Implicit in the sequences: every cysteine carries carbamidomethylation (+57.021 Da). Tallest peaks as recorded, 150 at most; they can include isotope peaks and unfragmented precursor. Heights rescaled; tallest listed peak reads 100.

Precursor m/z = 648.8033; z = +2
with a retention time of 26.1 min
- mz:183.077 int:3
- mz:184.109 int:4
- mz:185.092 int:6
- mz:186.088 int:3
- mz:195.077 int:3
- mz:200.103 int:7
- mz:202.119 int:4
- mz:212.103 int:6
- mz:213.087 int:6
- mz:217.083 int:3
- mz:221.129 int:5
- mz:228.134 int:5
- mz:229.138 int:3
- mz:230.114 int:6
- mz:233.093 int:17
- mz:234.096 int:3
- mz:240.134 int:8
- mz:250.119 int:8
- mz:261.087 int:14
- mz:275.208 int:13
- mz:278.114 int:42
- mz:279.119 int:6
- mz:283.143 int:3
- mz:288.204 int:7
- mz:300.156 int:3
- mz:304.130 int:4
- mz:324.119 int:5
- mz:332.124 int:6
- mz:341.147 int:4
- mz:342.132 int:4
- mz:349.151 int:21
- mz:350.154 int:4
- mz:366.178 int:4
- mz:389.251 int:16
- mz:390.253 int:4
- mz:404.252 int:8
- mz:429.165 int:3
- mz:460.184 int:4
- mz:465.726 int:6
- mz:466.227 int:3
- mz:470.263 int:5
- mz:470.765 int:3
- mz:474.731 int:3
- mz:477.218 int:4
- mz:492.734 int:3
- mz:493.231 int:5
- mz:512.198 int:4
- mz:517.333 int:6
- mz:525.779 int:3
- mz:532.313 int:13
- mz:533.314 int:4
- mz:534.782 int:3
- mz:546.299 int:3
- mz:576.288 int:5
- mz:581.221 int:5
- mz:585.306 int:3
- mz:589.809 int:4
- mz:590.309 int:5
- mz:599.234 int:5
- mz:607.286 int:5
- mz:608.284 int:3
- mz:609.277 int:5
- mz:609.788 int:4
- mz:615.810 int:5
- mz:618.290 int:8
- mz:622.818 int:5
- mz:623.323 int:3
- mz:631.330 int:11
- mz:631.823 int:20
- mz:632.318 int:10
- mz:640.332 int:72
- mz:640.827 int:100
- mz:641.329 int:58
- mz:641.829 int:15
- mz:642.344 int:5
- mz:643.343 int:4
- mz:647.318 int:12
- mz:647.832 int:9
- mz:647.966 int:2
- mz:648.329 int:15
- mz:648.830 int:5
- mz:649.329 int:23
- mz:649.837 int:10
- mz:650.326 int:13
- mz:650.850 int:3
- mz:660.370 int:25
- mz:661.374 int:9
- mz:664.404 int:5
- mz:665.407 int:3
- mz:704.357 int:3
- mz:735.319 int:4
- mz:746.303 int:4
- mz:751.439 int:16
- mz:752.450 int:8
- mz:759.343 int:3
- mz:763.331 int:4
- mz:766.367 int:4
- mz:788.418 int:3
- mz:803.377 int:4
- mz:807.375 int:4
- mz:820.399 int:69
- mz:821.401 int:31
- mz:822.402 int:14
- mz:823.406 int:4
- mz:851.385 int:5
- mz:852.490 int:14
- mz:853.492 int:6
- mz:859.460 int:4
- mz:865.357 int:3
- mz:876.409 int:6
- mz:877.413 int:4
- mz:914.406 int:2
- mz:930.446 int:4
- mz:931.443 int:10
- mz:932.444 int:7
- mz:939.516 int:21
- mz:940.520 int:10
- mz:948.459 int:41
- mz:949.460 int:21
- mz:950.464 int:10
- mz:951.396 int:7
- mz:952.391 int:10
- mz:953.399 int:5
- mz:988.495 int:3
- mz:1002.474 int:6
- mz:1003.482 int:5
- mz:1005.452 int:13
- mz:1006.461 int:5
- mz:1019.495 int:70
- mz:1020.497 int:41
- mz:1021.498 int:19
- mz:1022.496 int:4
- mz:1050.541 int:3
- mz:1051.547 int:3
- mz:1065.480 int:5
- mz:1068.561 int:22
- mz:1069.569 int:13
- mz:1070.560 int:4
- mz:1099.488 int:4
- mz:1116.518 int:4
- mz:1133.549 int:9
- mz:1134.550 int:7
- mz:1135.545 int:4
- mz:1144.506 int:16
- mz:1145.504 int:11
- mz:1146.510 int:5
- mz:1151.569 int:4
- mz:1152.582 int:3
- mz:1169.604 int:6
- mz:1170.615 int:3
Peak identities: y(2) at 288.204, y(3) at 389.251, y(4) at 532.313, y(5) at 660.370, y(6) at 820.399, y(7) at 948.459, y(7)++ at 474.731, y(8) at 1019.495, y(9) at 1133.549, b(2) at 278.114, b(3) at 349.151, y(6)-NH3 at 803.377, y(7)-H2O at 930.446, y(7)-H2O++ at 465.726, y(8)-NH3 at 1002.474, y(9)-NH3 at 1116.518, b(2)-NH3 at 261.087, b(3)-NH3 at 332.124, b(4)-NH3 at 460.184, a(2) at 250.119, b(2) iso1 at 279.119, b(3) iso1 at 350.154, y(3) iso1 at 390.253, y(7)-H2O++ iso1 at 466.227, y(4) iso1 at 533.314, y(5) iso1 at 661.374, y(6) iso1 at 821.401, y(6) iso2 at 822.402, y(6) iso3 at 823.406, y(7) iso1 at 949.460, y(7) iso2 at 950.464, y(8)-NH3 iso1 at 1003.482, y(8) iso1 at 1020.497, y(8) iso2 at 1021.498, y(8) iso3 at 1022.496, y(9) iso1 at 1134.550, y(9) iso2 at 1135.545
Suggested sequence: YNAQCQE[+14.0157]TIR (90%)
PTMs: methylation on E7
Formula: C53H85N17O19S
Calculated monoisotopic mass: 1295.5928 Da
Mass error: -0.6 ppm
Protein: Midkine (MDK, P21741)
Location: 112-121
Residues the ladder does not order: I9-R10

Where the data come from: The material is from Homo sapiens. Sample details: health: colorectal cancer. The peptides come from proteins digested with trypsin. Data were collected with HCD fragmentation on Q Exactive.